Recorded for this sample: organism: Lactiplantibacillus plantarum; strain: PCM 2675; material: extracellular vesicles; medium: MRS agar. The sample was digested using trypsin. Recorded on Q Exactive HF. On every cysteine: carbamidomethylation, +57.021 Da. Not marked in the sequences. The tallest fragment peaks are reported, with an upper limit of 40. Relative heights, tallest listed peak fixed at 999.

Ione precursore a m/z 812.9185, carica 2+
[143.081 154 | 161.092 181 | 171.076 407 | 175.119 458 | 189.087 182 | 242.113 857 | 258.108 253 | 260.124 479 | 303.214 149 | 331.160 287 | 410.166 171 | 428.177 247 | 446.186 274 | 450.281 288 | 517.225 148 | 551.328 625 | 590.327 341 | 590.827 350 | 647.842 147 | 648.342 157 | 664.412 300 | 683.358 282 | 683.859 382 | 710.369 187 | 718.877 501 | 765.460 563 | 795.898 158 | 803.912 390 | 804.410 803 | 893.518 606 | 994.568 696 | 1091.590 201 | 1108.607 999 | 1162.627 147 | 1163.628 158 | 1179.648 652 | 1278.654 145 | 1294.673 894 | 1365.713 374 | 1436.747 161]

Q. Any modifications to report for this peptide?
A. Negative.

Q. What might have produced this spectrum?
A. STAADANTQTITFKR
Est. probability: 99%
Also possible: none found

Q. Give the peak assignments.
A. int AA = 143.081, a2+ = 161.092, b2-H2O+ = 171.076, y1+ = 175.119, b2+ = 189.087, b3-H2O+ = 242.113, int AAD = 258.108, b3+ = 260.124, y2+ = 303.214, b4+ = 331.160, b5-H2O+ = 428.177, b5+ = 446.186, y3+ = 450.281, b6+ = 517.225, y4+ = 551.328, y10++ = 590.327, y10++ iso1 = 590.827, y11++ = 647.842, y11++ iso1 = 648.342, y5+ = 664.412, y12++ = 683.358, y12++ iso1 = 683.859, y13-NH3++ = 710.369, y13++ = 718.877, y6+ = 765.460, precursor-H2O++ = 803.912, precursor-NH3++ = 804.410, y7+ = 893.518, y8+ = 994.568, y9-NH3+ = 1091.590, y9+ = 1108.607, y10-NH3+ = 1162.627, y10-NH3+ iso1 = 1163.628, y10+ = 1179.648, y11+ = 1294.673, y12+ = 1365.713, y13+ = 1436.747

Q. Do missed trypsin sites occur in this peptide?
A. 1 in total, after K14.